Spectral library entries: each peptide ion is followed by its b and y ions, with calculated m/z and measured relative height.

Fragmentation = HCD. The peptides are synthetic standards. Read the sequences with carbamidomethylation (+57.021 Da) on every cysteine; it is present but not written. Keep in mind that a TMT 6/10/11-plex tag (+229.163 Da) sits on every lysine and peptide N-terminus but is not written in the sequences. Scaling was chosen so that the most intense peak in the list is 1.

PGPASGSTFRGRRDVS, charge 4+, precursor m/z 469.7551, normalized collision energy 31
106.050 [0.02] = y1; 384.244 [1.00] = b2; 394.211 [0.03] = y10+++; 413.218 [0.04] = y11+++; 423.239 [0.08] = y7++;
442.229 [0.08] = y12+++; 476.246 [0.02] = y4; 496.773 [0.05] = y8++; 498.259 [0.05] = y14+++; 517.266 [0.02] = y15+++;
547.297 [0.04] = y9++; 552.334 [0.12] = b4; 557.967 [0.02] = b14+++; 590.813 [0.05] = y10++; 619.323 [0.21] = y11++;
662.839 [0.35] = y12++; 689.369 [0.07] = y6; 698.358 [0.19] = y13++; 746.884 [0.02] = y14++; 775.395 [0.05] = y15++

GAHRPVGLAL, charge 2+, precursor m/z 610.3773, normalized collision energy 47
132.102 [0.34] = y1; 203.139 [0.38] = y2; 287.192 [0.47] = b1; 358.229 [1.00] = b2; 374.724 [0.06] = b5++;
424.259 [0.06] = b6++; 452.769 [0.25] = b7++; 467.285 [0.50] = y9++; 509.311 [0.09] = b8++; 544.830 [0.03] = b9++;
569.366 [0.19] = y6; 651.389 [0.03] = b4; 725.467 [0.09] = y7; 862.526 [0.09] = y8; 904.531 [0.06] = b7;
933.563 [0.06] = y9; 1017.616 [0.03] = b8

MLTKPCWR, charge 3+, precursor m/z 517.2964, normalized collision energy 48
175.119 [0.97] = y1; 361.211 [1.00] = b1; 466.804 [0.68] = b4++; 474.295 [0.51] = b2; 521.229 [0.08] = y3;
538.797 [0.05] = y6++; 575.342 [0.30] = b3; 595.339 [0.13] = y7++; 618.282 [0.57] = y4; 688.385 [0.06] = b7++;
975.540 [0.04] = y5

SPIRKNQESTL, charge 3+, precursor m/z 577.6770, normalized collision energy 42
132.102 [0.26] = y1; 233.150 [0.33] = y2; 317.202 [1.00] = b1; 320.182 [0.04] = y3; 342.224 [0.12] = b4++;
414.255 [0.09] = b2; 520.853 [0.05] = b5++; 527.339 [0.34] = b3; 683.440 [0.11] = b4; 706.425 [0.10] = b8++;
707.914 [0.56] = y10++; 1048.584 [0.06] = y7

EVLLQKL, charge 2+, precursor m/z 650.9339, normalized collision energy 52
132.102 [0.02] = y1; 359.213 [1.00] = b1; 458.281 [0.65] = b2; 489.360 [0.07] = y2; 571.365 [0.34] = b3;
617.418 [0.05] = y3; 684.449 [0.07] = b4; 730.502 [0.03] = y4; 812.508 [0.03] = b5

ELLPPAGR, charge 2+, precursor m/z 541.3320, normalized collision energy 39
175.119 [0.35] = y1; 232.140 [0.04] = y2; 303.178 [0.02] = y3; 359.213 [0.40] = b1; 400.230 [0.08] = y4;
472.297 [0.61] = b2; 497.283 [0.53] = y5; 585.381 [1.00] = b3; 610.367 [0.16] = y6; 682.434 [0.04] = b4;
723.451 [0.23] = y7; 850.524 [0.03] = b6; 907.545 [0.05] = b7

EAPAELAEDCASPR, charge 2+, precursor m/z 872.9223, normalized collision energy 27
175.119 [0.05] = y1; 272.172 [0.12] = y2; 359.213 [0.72] = b1; 430.250 [1.00] = b2; 527.303 [0.03] = b3;
590.271 [0.93] = y5; 598.340 [0.09] = b4; 658.301 [0.05] = y12++; 693.820 [0.09] = y13++; 705.298 [0.20] = y6;
727.382 [0.24] = b5; 834.341 [0.06] = y7; 840.466 [0.24] = b6; 905.378 [0.15] = y8; 911.504 [0.09] = b7;
1018.462 [0.20] = y9; 1040.546 [0.13] = b8; 1147.505 [0.05] = y10; 1155.573 [0.41] = b9; 1218.542 [0.04] = y11;
1315.595 [0.51] = y12; 1386.632 [0.24] = y13; 1473.673 [0.04] = b12

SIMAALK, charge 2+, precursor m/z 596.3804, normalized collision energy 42
317.202 [1.00] = b1; 376.276 [0.72] = y1; 430.286 [0.60] = b2; 489.360 [0.40] = y2; 560.397 [0.38] = y3;
561.327 [0.57] = b3; 631.434 [0.34] = y4; 632.364 [0.57] = b4; 703.401 [0.55] = b5; 762.474 [0.28] = y5;
816.485 [0.14] = b6; 875.559 [0.10] = y6

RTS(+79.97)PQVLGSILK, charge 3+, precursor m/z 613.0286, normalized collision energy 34
193.639 [0.03] = b1++; 244.163 [0.03] = b2++; 245.184 [0.02] = y2++; 301.726 [0.01] = y3++; 327.662 [0.15] = b3++;
376.276 [0.77] = y1; 386.271 [0.04] = b1; 430.294 [0.02] = y6++; 440.218 [0.80] = b5++; 487.319 [0.02] = b2;
489.360 [1.00] = y2; 489.752 [0.75] = b6++; 546.294 [0.42] = b7++; 574.805 [0.13] = b8++; 592.384 [0.14] = y9++;
602.444 [0.26] = y3; 618.321 [0.04] = b9++; 654.317 [0.03] = b3; 674.863 [0.03] = b10++; 689.476 [0.26] = y4;
731.405 [0.04] = b11++; 746.497 [0.96] = y5; 859.581 [0.51] = y6; 879.429 [0.02] = b5; 958.650 [0.15] = y7;
978.497 [0.02] = b6; 1086.708 [0.01] = y8; 1183.761 [0.08] = y9

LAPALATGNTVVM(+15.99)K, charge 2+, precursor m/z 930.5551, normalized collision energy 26
343.254 [0.37] = b1; 376.276 [0.12] = y1; 414.291 [1.00] = b2; 511.344 [0.02] = b3; 523.311 [0.12] = y2;
582.381 [0.12] = b4; 622.380 [0.11] = y3; 695.465 [0.21] = b5; 721.448 [0.04] = y4; 723.913 [0.17] = y12++;
759.432 [0.13] = y13++; 766.502 [0.17] = b6; 822.496 [0.04] = y5; 867.550 [0.10] = b7; 924.572 [0.03] = b8;
936.539 [0.02] = y6; 993.560 [0.10] = y7; 1038.615 [0.03] = b9; 1094.608 [0.14] = y8; 1139.662 [0.03] = b10;
1165.645 [0.15] = y9; 1238.731 [0.08] = b11; 1278.729 [0.06] = y10; 1337.799 [0.09] = b12; 1446.819 [0.47] = y12;
1517.856 [0.13] = y13

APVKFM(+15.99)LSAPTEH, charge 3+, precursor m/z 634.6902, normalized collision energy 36
156.077 [1.00] = y1; 285.119 [0.12] = y2; 301.207 [0.24] = b1; 386.167 [0.03] = y3; 427.797 [0.12] = b4++;
483.220 [0.16] = y4; 497.328 [0.02] = b3; 501.331 [0.12] = b5++; 554.257 [0.03] = y5; 574.849 [0.09] = b6++;
631.391 [0.06] = b7++; 641.289 [0.02] = y6; 674.907 [0.15] = b8++; 710.425 [0.15] = b9++; 809.476 [0.03] = b11++;
873.997 [0.03] = b12++

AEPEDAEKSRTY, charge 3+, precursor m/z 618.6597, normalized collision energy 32
182.081 [0.03] = y1; 283.129 [0.04] = y2; 301.207 [0.06] = b1; 430.250 [0.28] = b2; 442.264 [0.10] = y5++;
506.785 [0.02] = y6++; 526.262 [0.02] = y4; 542.303 [1.00] = y7++; 599.817 [0.14] = y8++; 656.345 [0.12] = b4;
664.859 [0.11] = b8++; 708.375 [0.06] = b9++; 712.865 [0.41] = y10++; 771.372 [0.64] = b5; 777.386 [0.09] = y11++;
842.409 [0.04] = b6; 971.452 [0.05] = b7; 1012.562 [0.01] = y6; 1083.600 [0.02] = y7; 1424.722 [0.02] = y10

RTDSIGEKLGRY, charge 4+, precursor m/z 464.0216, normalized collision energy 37
182.081 [0.05] = y1; 193.639 [0.05] = b1++; 244.163 [0.02] = b2++; 301.677 [1.00] = b3++; 345.193 [0.09] = b4++;
386.271 [0.02] = b1; 395.204 [0.07] = y3; 401.735 [0.02] = b5++; 430.245 [0.05] = b6++; 433.276 [0.07] = y5++;
449.266 [0.20] = b8+++; 486.961 [0.06] = b9+++; 494.767 [0.06] = b7++; 497.798 [0.03] = y6++; 505.968 [0.13] = b10+++;
508.288 [0.08] = y4; 526.309 [0.54] = y7++; 582.851 [0.08] = y8++; 602.346 [0.05] = b3; 626.367 [0.41] = y9++;
689.378 [0.04] = b4; 734.404 [0.04] = y11++; 758.448 [0.02] = b10++; 988.526 [0.03] = b7; 1051.610 [0.02] = y7

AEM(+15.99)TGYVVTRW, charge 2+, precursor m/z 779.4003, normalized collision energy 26
301.207 [0.37] = b1; 430.250 [0.49] = b2; 561.314 [0.14] = y4; 677.355 [1.00] = b10++; 735.354 [0.13] = b5;
880.468 [0.81] = y7; 898.418 [0.40] = b6; 981.515 [0.39] = y8; 997.486 [0.42] = b7; 1096.555 [0.54] = b8;
1128.551 [0.25] = y9; 1257.593 [0.31] = y10